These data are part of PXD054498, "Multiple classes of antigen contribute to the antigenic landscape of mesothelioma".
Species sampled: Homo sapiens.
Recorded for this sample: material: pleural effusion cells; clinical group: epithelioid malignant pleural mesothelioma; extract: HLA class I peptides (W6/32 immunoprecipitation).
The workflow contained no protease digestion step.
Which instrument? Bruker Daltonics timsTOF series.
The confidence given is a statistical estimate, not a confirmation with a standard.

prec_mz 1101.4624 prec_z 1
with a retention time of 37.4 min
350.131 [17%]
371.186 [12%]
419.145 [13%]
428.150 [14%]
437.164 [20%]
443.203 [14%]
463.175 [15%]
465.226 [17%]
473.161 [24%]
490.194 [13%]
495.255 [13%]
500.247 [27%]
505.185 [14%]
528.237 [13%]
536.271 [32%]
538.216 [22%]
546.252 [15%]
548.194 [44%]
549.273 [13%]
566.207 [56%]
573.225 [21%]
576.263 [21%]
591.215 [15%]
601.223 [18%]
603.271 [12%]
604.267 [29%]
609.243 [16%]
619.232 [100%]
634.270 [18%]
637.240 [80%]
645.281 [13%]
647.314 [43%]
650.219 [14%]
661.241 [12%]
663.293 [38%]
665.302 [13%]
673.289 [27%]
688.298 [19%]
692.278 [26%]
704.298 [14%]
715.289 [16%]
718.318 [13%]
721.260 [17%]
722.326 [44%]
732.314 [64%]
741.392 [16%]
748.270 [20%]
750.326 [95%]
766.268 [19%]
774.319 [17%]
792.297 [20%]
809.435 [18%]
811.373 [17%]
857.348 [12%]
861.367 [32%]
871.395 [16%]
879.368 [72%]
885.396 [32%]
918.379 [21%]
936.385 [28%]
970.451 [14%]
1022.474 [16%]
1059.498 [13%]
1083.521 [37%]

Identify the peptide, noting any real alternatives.
ESYGEALEGF, very high, 99%

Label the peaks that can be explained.
350.13 = int. YGE, 371.19 = int. GEAL, 437.16 = b4, 465.23 = y4, 536.27 = y5, 538.22 = a5, 548.19 = b5-H2O, 566.21 = b5, 609.24 = a6, 619.23 = b6-H2O, 637.24 = b6, 647.31 = y6-H2O, 665.30 = y6, 722.33 = y7, 732.31 = b7-H2O, 750.33 = b7, 861.37 = b8-H2O, 879.37 = b8, 885.40 = y8, 918.38 = b9-H2O, 936.39 = b9

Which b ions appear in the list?
b4, b5, b6, b7, b8 and b9.